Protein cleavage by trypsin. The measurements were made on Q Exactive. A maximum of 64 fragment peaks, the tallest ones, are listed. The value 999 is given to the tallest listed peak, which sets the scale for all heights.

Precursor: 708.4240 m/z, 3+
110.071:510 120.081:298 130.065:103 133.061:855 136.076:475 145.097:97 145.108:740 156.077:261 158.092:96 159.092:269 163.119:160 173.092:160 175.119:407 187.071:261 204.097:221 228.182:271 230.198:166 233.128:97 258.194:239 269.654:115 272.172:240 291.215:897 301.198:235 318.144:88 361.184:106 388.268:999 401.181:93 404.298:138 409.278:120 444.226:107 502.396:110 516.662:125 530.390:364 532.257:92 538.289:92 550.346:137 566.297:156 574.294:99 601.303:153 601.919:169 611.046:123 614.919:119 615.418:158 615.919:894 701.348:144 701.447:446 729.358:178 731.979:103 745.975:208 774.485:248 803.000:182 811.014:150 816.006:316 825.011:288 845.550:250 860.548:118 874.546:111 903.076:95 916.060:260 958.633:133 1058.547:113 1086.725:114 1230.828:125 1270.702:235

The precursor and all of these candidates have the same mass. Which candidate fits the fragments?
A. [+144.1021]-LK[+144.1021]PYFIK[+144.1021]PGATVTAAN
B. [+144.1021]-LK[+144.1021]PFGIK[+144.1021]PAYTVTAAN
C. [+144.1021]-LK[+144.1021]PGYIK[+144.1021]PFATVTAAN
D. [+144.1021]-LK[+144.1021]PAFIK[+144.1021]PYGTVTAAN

Choice D ([+144.1021]-LK[+144.1021]PAFIK[+144.1021]PYGTVTAAN).

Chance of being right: 99%
Labelled peaks:
120.081	imm(F)
133.061	y1
136.076	imm(Y)
145.108	cleaved tag
187.071	y2-NH3
204.097	y2
230.198	a1
258.194	b1
318.144	int PYG
502.396	a2
530.390	b2
615.919	b7 2+
701.447	int PAFIK[+144.1021]
745.975	b9 2+
774.485	b10 2+
816.006	b11-H2O 2+
825.011	b11 2+
845.550	b5
874.546	b12 2+
916.060	b13-H2O 2+
958.633	b6
1230.828	b7